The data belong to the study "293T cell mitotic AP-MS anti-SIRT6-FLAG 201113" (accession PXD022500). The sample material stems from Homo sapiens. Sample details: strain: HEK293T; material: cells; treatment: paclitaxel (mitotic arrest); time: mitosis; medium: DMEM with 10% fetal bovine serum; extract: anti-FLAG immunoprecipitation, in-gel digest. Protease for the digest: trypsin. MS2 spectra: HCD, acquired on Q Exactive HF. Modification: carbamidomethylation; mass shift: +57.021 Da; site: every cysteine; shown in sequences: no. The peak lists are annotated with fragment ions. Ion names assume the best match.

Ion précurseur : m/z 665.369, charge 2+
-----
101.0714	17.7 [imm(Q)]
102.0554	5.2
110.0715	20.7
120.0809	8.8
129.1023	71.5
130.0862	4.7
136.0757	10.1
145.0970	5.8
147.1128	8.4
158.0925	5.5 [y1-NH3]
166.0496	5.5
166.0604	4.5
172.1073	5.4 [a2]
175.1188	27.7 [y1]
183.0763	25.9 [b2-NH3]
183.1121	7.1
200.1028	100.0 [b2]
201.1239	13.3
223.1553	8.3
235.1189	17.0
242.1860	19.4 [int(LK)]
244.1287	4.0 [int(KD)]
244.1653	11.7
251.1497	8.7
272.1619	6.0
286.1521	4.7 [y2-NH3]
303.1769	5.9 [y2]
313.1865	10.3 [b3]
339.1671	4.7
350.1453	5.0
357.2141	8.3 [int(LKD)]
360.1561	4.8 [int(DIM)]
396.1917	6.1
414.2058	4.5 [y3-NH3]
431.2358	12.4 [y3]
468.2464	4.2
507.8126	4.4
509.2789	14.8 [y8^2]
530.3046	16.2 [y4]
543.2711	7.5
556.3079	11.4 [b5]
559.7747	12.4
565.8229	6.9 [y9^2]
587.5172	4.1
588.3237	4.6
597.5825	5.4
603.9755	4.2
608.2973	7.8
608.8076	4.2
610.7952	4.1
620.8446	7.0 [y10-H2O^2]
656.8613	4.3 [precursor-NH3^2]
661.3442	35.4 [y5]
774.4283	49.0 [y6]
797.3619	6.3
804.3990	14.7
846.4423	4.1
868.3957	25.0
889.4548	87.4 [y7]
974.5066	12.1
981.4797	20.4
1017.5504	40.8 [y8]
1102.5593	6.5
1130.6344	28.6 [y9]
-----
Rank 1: AQLKDIMVQQR
P(correct): 99%
Modified residues: none
Molecular formula: C56H100N18O17S
Monoisotopic mass: 1328.7235 Da
Bonds covered: 9 of 10
Protein: Pre-mRNA-splicing factor ATP-dependent RNA helicase PRP16 (DHX38, Q92620)
Protein positions: 1046-1056
Measured neutral mass: 1328.723 Da